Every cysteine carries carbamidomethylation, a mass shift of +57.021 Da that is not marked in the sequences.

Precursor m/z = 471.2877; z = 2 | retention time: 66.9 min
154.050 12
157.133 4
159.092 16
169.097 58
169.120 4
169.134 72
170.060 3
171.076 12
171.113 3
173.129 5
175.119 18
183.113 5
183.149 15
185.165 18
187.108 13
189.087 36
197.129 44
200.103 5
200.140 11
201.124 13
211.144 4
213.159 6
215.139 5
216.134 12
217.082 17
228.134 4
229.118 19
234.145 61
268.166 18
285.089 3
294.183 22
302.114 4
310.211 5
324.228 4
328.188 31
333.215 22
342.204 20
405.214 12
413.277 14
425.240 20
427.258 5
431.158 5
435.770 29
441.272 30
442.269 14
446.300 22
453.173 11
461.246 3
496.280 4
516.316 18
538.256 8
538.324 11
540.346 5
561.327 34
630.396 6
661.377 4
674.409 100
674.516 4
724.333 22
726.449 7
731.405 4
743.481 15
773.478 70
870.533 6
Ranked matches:
- APVIDLVSK (confident, 99%)
Molecular formula: C43H76N10O13
Calculated mass: 940.5593 Da
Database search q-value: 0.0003
Neutral mass: 940.561 Da
Order not shown by the fragments: S8-K9
Interpreted peaks:
154.050 12 none
157.133 4 none
159.092 16 none
169.097 58 b2
169.120 4 none
169.134 72 int(PV-CO)
170.060 3 none
171.076 12 none
171.113 3 none
173.129 5 none
175.119 18 none
183.113 5 none
183.149 15 none
185.165 18 int(VI-CO)
187.108 13 int(VS)
189.087 36 none
197.129 44 int(PV)
200.103 5 none
200.140 11 none
201.124 13 int(ID-CO)
211.144 4 none
213.159 6 int(VI)
215.139 5 y4-NH3++
216.134 12 y2-H2O
217.082 17 none
228.134 4 none
229.118 19 int(ID)
234.145 61 y2
268.166 18 b3
285.089 3 none
294.183 22 none
302.114 4 none
310.211 5 int(PVI)
324.228 4 none
328.188 31 int(VID)
333.215 22 y3
342.204 20 int(IDL)
405.214 12 none
413.277 14 none
425.240 20 int(PVID)
427.258 5 y8-NH3++
431.158 5 none
435.770 29 y8++
441.272 30 int(VIDL)
442.269 14 none
446.300 22 y4
453.173 11 none
461.246 3 none
496.280 4 b5
516.316 18 none
538.256 8 none
538.324 11 int(PVIDL)
540.346 5 none
561.327 34 y5
630.396 6 none
661.377 4 none
674.409 100 y6
674.516 4 none
724.333 22 none
726.449 7 none
731.405 4 none
743.481 15 none
773.478 70 y7
870.533 6 y8

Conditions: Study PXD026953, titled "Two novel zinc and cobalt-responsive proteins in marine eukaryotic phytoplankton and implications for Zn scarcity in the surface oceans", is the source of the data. Log-phase biomass pooled from duplicate cultures; SDS/HEPES lysis, DTT/iodoacetamide, magnetic bead (SP3-like) cleanup, overnight trypsin digestion; reverse-phase LC-MS/MS on a Q Exactive, technical triplicate injections, spectral counting. Sample details: organism: Thalassiosira pseudonana; strain: CCMP1335; material: whole cells; treatment: cobalt added (no zinc); time: log phase; medium: EDTA-buffered trace metal seawater medium. Proteolysis was carried out with trypsin. Mass spectrometer: Q Exactive.